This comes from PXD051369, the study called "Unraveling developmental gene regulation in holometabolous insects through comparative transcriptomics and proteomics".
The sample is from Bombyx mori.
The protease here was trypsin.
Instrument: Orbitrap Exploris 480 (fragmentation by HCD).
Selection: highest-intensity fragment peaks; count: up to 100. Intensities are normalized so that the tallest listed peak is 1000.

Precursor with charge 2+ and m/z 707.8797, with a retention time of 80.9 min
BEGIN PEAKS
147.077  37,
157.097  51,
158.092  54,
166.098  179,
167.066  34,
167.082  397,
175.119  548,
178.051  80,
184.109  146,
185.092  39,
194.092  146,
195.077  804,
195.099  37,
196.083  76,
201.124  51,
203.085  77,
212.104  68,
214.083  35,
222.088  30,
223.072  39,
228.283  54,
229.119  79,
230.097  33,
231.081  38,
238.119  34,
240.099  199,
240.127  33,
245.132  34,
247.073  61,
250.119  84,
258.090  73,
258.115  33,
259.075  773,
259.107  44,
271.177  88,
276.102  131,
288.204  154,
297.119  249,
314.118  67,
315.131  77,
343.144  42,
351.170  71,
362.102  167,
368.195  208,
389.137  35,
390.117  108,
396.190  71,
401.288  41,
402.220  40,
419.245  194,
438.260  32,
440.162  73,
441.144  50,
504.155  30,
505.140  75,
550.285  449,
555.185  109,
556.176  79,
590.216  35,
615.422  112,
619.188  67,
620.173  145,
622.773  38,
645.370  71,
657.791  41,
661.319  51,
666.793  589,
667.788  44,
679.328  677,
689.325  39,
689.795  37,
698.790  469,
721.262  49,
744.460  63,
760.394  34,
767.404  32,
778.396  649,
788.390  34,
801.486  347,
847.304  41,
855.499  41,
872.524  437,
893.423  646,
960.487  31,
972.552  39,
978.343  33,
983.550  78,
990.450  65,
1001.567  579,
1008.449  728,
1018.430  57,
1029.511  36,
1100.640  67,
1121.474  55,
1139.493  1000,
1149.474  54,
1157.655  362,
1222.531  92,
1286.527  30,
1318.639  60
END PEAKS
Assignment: EQGVEAGETLLLR
Match probability: 0.99
Mods: none
Calculated mass: 1413.7464 Da
Mass error: -1.1 ppm
Cleavages seen: 10 of 12
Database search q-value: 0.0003
Observed mass: 1413.745 Da
Order not shown by the fragments: E1-Q2, T9-L10
Fragment annotation: {"158.092": "y1-NH3", "175.119": "y1", "240.099": "b2-H2O", "271.177": "y2-NH3", "288.204": "y2", "297.119": "b3-H2O", "315.131": "b3", "396.190": "b4-H2O", "401.288": "y3", "615.422": "y5", "744.460": "y6", "801.486": "y7", "855.499": "y8-NH3", "872.524": "y8", "983.550": "y9-H2O", "1001.567": "y9", "1100.640": "y10", "1157.655": "y11"}
Likely interfering peptide: QM[+15.9949]MDDVEMMIR, 2+, precursor 707.79. Ions: b2 276.102, y3 419.245, y4 550.285, y5 679.328, y6 778.396, y7 893.423, y8 1008.449, y9 1139.493, y10 1286.527